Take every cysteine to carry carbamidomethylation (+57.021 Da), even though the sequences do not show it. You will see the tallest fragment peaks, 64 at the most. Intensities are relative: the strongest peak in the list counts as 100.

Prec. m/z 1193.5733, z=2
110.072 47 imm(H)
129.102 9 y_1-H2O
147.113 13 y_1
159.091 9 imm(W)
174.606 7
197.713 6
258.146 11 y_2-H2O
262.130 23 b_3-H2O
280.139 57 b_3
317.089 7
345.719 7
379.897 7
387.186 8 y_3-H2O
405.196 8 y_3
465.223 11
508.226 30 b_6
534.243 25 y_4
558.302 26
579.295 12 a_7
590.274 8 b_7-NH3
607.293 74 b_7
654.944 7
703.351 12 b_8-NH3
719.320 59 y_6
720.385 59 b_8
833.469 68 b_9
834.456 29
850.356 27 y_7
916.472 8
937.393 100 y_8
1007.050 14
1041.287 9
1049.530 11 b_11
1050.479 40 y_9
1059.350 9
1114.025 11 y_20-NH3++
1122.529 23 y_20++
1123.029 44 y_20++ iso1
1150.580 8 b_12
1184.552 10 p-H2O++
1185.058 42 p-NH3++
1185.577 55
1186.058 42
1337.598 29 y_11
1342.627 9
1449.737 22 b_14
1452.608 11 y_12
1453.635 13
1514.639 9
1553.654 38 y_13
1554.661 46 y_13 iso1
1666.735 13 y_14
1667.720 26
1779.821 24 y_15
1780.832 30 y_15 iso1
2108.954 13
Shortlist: {"AAHGGNVLITDTWISMGQEEEK": 0.99}
Calculated mass: 2385.1271 Da; Mass error: +2.1 ppm; Cleavages seen: 16 of 21; Taxon: Homo sapiens; Precursor neutral mass: 2385.132 Da

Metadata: Organism of origin: Homo sapiens. Recorded for this sample: method: Q Exactive, LC-MS/MS. Tandem mass spectra were obtained by HCD.